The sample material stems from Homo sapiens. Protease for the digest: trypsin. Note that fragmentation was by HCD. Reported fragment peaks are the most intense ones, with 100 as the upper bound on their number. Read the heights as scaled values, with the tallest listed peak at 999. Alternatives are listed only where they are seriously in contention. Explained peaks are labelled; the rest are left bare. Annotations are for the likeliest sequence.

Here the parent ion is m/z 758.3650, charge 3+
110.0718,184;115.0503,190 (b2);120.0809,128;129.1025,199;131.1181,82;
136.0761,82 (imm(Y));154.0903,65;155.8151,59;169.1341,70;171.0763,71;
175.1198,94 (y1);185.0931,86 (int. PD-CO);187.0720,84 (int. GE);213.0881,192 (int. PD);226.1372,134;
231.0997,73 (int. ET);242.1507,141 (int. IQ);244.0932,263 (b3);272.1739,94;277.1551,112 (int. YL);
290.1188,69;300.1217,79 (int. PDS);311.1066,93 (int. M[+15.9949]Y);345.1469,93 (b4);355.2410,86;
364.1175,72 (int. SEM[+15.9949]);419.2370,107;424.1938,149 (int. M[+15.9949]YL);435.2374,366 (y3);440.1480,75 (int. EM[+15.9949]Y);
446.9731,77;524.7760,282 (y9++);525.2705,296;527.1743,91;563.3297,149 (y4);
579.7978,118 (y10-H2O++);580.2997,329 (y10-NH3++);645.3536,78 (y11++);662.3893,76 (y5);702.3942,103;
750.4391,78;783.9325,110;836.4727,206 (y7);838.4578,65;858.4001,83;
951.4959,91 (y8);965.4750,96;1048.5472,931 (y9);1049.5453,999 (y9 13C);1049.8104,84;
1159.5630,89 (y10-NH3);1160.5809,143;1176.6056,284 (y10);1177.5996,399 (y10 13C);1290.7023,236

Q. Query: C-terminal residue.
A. Residue: arginine (R).

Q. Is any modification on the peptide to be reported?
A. Yes, modified as follows: oxidation on M7.

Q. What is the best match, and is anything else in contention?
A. GGETSEM[+15.9949]YLIQPDSSVKPYR
ID confidence: 99%